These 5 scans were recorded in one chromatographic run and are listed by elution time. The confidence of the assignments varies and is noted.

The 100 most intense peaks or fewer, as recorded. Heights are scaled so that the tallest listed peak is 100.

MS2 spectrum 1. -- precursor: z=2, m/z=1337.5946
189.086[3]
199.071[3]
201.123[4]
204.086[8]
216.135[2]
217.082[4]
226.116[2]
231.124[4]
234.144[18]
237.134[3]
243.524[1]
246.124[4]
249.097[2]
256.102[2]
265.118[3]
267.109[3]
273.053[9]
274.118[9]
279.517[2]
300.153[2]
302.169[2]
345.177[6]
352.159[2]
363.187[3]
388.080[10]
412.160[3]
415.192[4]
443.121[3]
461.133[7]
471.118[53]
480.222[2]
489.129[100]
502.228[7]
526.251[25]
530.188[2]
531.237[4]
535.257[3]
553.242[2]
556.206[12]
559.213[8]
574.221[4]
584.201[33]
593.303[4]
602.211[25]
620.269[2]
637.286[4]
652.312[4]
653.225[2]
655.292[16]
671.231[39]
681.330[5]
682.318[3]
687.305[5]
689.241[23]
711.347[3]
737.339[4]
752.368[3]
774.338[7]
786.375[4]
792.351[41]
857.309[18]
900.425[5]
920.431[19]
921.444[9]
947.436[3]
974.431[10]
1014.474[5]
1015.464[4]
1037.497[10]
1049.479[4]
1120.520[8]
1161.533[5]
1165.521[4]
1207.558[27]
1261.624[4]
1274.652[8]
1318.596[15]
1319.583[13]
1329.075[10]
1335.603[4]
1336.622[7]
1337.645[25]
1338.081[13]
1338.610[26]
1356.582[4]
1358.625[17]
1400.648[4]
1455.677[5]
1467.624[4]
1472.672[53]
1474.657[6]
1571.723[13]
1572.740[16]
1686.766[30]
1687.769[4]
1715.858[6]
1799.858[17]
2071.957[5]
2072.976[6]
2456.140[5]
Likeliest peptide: C(pyrocam)EDTISWLDVHQSAEKHEYESK, probability 75%
Labelled peaks: y2 (234.14), y3 (363.19), y4 (526.25), y5 (655.29), y6 (792.35), y8 (1049.48), y9 (1120.52), y10 (1207.56), y11 (1335.60), y12 (1472.67), y13 (1571.72), y13++ (786.38), y14 (1686.77), y15 (1799.86), y15++ (900.43), b2 (273.05), b3 (388.08), b4 (489.13), b5 (602.21), b6 (689.24), b12 (1467.62), y2-H2O (216.14), y3-H2O (345.18), y5-H2O (637.29), y6-H2O (774.34), y11-NH3 (1318.60), b4-H2O (471.12), b5-H2O (584.20), b6-H2O (671.23), b7-H2O (857.31), a4 (461.13), prec-NH3++ (1329.08), DT-CO internal (189.09), DT-H2O internal (199.07), IS internal (201.12), DT internal (217.08), VH internal (237.13), SW-CO internal (246.12), HE-H2O internal (249.10), HE internal (267.11), SW internal (274.12), TIS internal (302.17), DVH internal (352.16), DVHQ internal (480.22), SWLD internal (502.23), HEYE internal (559.21), y14 iso1 (1687.77)

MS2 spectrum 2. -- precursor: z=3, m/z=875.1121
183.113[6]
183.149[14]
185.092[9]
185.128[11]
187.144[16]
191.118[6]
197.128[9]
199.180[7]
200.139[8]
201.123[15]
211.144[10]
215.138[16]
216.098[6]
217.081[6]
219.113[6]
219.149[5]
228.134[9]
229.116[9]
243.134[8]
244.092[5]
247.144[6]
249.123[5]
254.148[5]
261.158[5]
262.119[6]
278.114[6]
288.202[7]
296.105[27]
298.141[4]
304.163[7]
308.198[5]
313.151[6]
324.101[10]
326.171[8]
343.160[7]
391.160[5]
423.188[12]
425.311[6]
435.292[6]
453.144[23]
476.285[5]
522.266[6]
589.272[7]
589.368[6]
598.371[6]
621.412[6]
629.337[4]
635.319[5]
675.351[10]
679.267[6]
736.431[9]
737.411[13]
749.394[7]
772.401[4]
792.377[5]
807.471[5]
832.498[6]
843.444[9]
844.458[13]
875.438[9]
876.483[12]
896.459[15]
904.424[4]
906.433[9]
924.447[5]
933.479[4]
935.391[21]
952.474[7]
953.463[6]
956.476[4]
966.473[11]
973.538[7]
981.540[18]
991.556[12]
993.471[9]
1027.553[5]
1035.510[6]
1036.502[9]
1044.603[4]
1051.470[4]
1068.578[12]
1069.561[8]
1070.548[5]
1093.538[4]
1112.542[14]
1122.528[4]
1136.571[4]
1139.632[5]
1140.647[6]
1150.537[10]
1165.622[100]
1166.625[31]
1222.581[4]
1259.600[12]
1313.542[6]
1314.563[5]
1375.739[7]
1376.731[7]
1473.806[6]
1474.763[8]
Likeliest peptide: C(cam)YEWAKPNTPPIPSSSAFISTLR isolated at M+1, probability 95%
Labelled peaks: y2 (288.20), y4 (476.29), y5 (589.37), y6 (736.43), y7 (807.47), y9 (981.54), y10 (1068.58), y11 (1165.62), y13 (1375.74), y16++ (844.46), b2 (324.10), b3 (453.14), b7 (935.39), a2 (296.11), PPI internal (308.20), PNT internal (313.15), y11 iso1 (1166.63), y13 iso1 (1376.73)

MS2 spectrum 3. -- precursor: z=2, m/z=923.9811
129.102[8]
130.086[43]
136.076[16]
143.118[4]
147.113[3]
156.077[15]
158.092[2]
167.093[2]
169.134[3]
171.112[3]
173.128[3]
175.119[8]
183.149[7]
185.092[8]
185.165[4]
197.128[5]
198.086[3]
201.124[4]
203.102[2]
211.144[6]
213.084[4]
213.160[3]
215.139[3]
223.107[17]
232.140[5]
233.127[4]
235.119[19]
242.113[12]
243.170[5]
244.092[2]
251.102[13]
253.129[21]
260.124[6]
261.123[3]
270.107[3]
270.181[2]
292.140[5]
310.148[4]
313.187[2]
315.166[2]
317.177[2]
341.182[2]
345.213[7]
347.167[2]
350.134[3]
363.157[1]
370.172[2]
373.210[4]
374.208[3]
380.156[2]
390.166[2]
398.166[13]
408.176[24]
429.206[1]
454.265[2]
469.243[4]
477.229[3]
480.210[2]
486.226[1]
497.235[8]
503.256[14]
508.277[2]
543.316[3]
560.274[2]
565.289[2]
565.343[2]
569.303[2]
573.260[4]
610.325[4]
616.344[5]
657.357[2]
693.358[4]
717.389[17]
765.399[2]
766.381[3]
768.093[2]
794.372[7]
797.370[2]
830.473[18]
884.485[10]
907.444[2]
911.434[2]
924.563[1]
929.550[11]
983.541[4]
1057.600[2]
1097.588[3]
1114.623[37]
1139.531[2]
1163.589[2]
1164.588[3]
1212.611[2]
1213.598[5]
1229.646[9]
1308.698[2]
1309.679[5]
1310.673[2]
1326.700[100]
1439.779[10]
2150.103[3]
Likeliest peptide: no confident match

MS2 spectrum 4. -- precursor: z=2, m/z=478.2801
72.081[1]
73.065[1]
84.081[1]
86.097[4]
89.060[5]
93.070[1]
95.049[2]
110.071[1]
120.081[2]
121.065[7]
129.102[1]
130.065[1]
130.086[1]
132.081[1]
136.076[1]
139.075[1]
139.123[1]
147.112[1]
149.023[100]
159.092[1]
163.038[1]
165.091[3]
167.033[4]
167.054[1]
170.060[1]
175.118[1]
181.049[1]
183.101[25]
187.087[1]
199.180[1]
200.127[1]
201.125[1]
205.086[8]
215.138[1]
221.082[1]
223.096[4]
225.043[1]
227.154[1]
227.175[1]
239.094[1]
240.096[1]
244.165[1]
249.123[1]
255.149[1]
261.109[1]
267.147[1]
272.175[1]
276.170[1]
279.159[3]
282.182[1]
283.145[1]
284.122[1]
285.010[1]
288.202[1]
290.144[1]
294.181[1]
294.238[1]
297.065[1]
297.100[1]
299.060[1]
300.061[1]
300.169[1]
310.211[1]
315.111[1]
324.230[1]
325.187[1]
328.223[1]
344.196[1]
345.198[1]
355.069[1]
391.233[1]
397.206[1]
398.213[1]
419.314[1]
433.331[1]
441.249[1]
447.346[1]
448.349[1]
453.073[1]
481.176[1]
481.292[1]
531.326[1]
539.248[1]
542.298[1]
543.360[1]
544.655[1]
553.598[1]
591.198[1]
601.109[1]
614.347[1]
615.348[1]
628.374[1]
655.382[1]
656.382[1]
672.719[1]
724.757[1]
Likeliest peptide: unknown

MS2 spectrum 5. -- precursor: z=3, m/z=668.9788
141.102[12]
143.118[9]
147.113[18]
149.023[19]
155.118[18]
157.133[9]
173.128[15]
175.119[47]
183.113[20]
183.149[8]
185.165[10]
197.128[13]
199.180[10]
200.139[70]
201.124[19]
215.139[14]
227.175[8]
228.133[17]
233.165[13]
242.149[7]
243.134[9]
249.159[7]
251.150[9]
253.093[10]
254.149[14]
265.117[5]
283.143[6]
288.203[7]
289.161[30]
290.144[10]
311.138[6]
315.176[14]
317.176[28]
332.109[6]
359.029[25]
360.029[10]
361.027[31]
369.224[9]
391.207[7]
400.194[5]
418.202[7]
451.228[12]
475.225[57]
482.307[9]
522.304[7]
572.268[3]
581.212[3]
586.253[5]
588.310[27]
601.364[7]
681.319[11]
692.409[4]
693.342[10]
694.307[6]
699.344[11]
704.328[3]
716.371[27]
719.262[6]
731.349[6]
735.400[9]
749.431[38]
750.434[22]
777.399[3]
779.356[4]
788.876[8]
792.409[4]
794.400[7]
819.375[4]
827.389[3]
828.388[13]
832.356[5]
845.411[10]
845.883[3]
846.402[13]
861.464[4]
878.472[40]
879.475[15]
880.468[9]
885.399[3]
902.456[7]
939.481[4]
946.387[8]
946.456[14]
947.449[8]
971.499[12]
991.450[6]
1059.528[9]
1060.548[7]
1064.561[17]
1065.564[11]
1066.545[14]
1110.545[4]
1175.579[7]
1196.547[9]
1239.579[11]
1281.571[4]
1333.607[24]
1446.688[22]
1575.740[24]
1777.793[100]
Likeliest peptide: NLSDEIHDLTEQLGEGGR and a sodium ion in place of a proton (+21.982 Da), position not fixed by the fragments, probability 90%
Labelled peaks: y1 (175.12), y3 (289.16), y4 (418.20), y5 (475.23), y6 (588.31), y7 (716.37), y8 (845.41), y9 (946.46), y10 (1059.53), y11 (1196.55), y12 (1333.61), y13 (1446.69), y14 (1575.74), y15++ (845.88), y16 (1777.79), b2 (228.13), b8 (946.39), y4-H2O (400.19), y7-NH3 (699.34), y8-H2O (827.39), y8-NH3 (828.39), y14-H2O++ (779.36), a2 (200.14), LS-CO internal (173.13), LS-H2O internal (183.11), LT-H2O internal (197.13), LS internal (201.12), LT internal (215.14), QL internal (242.15), EI internal (243.13), IH internal (251.15), SDE internal (332.11)

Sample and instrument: Organism: Schistosoma mansoni. Experimental condition: material: male posterior third (back end); time: adult, 45 days after mouse infection; sex: male. The peptides result from digestion with trypsin.